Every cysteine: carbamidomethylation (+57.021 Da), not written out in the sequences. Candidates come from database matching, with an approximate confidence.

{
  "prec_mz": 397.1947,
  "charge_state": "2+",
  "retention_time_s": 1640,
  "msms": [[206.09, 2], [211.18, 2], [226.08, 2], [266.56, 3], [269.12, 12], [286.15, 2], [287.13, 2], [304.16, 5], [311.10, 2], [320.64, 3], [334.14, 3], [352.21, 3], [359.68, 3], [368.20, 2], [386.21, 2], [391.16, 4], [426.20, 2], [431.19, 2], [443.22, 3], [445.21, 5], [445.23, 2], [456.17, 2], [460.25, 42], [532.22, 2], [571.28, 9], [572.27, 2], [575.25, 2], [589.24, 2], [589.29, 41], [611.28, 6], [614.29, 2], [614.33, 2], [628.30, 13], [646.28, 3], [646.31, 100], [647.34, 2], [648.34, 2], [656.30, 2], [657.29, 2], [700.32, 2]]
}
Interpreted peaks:
| m/z | ion |
|---|---|
| 460.25 | y4 |
| 646.31 | y6 |
| 334.14 | b3 |
| 391.16 | b4 |
| 443.22 | y4-17 |
| 628.30 | y6-18 |
Sequence: FADGDIR
P(correct): 50%
Alternative assignments: other - 50%
Precursor neutral mass: 792.375 Da

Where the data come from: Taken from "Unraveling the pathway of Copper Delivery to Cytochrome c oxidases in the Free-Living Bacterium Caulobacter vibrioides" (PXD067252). organism=Caulobacter vibrioides NA1000. Experimental condition: strain: NA1000; material: whole cells. Cleavage enzyme: trypsin. Mass spectrometer used: timsTOF Pro.